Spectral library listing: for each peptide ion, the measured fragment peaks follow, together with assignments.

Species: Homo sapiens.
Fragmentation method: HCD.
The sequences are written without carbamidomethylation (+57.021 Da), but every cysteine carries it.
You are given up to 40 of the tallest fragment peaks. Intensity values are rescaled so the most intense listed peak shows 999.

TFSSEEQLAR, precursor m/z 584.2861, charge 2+
- 101.07 (51) "immonium Q"
- 110.07 (111)
- 120.08 (142) "immonium F"
- 129.10 (113)
- 130.09 (40)
- 136.08 (75)
- 147.11 (81)
- 156.08 (37)
- 169.10 (41)
- 175.12 (122) "y1"
- 177.10 (38)
- 183.15 (35)
- 185.12 (36)
- 202.14 (97)
- 211.14 (45)
- 221.13 (999) "a2"
- 239.11 (85)
- 246.16 (57) "y2"
- 249.12 (220) "b2"
- 280.14 (39)
- 283.14 (53)
- 359.24 (52) "y3"
- 375.22 (43)
- 403.71 (37)
- 439.25 (33)
- 452.24 (200)
- 487.30 (67) "y4"
- 492.28 (40)
- 500.76 (241)
- 575.33 (49)
- 596.28 (35)
- 616.34 (127) "y5"
- 745.38 (86) "y6"
- 782.33 (70)
- 806.42 (54)
- 832.41 (156) "y7"
- 901.43 (38) "y8-H2O"
- 903.47 (50)
- 919.45 (623) "y8"
- 929.56 (39)
Certainty: 99%